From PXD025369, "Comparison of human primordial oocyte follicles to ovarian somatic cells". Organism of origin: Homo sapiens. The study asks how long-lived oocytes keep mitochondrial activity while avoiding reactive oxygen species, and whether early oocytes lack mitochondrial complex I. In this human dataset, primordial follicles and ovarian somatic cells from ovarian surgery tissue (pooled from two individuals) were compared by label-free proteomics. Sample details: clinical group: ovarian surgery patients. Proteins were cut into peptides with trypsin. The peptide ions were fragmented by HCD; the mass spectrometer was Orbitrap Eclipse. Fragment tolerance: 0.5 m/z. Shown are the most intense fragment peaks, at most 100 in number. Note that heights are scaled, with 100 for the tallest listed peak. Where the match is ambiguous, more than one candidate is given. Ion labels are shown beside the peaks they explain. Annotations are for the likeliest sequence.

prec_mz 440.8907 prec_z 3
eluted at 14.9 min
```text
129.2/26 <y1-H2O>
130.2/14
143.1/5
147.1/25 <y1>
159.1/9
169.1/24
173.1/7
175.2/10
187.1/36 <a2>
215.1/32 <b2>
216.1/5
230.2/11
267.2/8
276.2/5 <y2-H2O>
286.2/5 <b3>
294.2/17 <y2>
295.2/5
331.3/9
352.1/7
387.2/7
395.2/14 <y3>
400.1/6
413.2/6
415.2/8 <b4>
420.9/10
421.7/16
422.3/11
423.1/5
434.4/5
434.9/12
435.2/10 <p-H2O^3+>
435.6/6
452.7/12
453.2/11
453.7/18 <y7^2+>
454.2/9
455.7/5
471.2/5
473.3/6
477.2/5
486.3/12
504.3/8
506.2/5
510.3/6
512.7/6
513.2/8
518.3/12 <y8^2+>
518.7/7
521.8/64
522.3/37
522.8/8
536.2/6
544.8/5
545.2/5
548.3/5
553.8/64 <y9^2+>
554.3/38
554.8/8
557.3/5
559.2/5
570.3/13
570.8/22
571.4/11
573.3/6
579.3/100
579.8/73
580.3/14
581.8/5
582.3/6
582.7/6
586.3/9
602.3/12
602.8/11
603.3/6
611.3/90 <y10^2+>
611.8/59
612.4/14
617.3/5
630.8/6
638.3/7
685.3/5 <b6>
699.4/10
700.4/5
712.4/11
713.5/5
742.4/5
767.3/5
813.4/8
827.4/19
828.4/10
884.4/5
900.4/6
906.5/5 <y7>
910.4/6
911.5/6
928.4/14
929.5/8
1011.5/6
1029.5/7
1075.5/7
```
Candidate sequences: {"VDAENRLQTM[Oxidation]K": 0.99}
Modifications: oxidation on M10 | Theoretical neutral mass: 1319.6503 Da | Neutral mass: 1319.650 Da